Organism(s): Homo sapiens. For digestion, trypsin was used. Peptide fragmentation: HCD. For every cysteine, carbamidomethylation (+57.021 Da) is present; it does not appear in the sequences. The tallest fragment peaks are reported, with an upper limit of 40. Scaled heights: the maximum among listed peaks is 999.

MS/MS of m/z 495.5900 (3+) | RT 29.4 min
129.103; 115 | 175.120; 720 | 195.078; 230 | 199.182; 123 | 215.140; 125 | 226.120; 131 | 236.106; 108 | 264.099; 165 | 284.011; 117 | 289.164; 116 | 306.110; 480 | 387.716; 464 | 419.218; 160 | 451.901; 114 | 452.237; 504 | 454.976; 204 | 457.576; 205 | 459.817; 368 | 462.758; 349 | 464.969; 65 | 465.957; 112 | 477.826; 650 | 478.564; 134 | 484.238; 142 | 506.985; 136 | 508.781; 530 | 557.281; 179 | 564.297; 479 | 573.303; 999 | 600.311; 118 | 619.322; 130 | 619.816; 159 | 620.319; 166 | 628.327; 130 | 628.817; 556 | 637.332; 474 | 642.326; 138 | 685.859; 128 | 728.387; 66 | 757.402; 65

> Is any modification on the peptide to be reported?
No.

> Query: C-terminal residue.
Residue: arginine (R).

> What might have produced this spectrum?
1. NPQELESIRQDR | very strong

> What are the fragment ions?
175.120 is y1, 195.078 is b2-NH3, 226.120 is internal PQ, 387.716 is y6++, 452.237 is y7++, 457.576 is y11+++, 508.781 is y8++, 557.281 is y4-NH3, 564.297 is y9-H2O++, 573.303 is y9++, 628.327 is y10-H2O++, 628.817 is y10-NH3++, 637.332 is y10++, 685.859 is y11++, 757.402 is y6-NH3